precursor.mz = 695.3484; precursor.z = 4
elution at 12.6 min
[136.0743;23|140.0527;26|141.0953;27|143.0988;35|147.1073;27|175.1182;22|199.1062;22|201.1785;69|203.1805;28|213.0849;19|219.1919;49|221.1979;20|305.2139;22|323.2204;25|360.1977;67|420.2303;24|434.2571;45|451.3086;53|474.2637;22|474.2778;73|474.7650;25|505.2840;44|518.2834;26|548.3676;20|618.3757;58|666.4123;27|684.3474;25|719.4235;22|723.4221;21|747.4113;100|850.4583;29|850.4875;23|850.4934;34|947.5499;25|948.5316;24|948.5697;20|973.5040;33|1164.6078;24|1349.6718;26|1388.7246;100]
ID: [iTRAQ8plex]-EALEPENSGEGDGELPPSSQK[iTRAQ8plex] (90%)
Modifications: an iTRAQ 8-plex tag on the N-terminus and an iTRAQ 8-plex tag on K21
Elemental formula: C103[13C]14H188N30[15N]2O45
Calculated monoisotopic mass: 2777.3817 Da
Precursor error: -6.2 ppm
Intensity explained: 34%
Cleavages seen: 8 of 20
Species: Arachis hypogaea
Observed mass: 2777.364 Da
Residues the ladder does not order: P5-E6, N7-L15, P17-S18, S19-K21
Fragment ions:
y3	666.4123
y5	850.4934
y6	947.5499
y6^2	474.2778
b1	434.2571
b2	505.2840
b3	618.3757
b4	747.4113
b6	973.5040
a4	719.4235
whole tag	305.2139

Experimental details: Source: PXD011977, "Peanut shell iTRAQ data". Source species: Arachis hypogaea. Sample details: run type: fraction series; material: shell; extract: high-pH reversed-phase peptide fraction; itraq channels: mixed treatment conditions. Proteins were digested with trypsin. Spectra were acquired on TripleTOF 5600.